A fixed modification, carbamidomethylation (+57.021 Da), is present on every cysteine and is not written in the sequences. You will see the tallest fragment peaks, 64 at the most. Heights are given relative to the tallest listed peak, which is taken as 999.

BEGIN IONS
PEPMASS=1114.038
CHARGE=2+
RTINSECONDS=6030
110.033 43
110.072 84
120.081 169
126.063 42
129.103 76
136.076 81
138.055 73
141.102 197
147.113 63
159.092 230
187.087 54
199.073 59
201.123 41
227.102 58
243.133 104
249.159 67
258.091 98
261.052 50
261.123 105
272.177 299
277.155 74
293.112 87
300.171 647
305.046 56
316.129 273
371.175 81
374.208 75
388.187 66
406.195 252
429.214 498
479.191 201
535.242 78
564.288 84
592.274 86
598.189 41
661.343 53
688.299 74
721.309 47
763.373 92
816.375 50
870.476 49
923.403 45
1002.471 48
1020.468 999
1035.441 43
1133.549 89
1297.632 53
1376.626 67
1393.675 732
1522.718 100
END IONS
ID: LWEYLEPYLPCLSTEADK
Chance of being right: 99%
Also possible: none in contention
Mods: only the fixed ones | Molecular formula: C103H151N21O32S | Monoisotopic mass: 2226.0555 Da | Matched intensity: 83% | Backbone bonds with an ion: 10 of 17 | Measured neutral mass: 2226.061 Da | Order not shown by the fragments: L1-W2, P7-Y8, L12-D17
Marked peaks: y_9 (1020.468), y_12 (1393.675), b_2 (300.171), b_3 (429.214), a_2 (272.177), internal WE (316.129), internal EYL (406.195), imm(W) (159.092), internal WEY (479.191), internal PY (261.123), internal LE (243.133), y_13 (1522.718), internal PC (258.091), y_7 (763.373), y_10 (1133.549), internal EY (293.112), b_4 (592.274), imm(Y) (136.076), internal LPC (371.175), internal EYLE (535.242), y_1-H2O (129.103), internal PYL (374.208), internal PCLSTE (688.299), internal YL (277.155), y_12-NH3 (1376.626), internal YL-CO (249.159), internal EYL-H2O (388.187), y_1 (147.113), internal EP (227.102), y_9-H2O (1002.471), y_8 (923.403), internal LS (201.123)

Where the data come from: The specimen is from Homo sapiens. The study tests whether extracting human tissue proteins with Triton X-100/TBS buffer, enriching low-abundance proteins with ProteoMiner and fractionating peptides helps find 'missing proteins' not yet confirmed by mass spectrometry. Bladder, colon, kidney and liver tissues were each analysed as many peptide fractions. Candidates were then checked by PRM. The sample: material: kidney tissue; method: LC-MS/MS, Q Exactive HF. Protease: trypsin. The fragments were produced by HCD.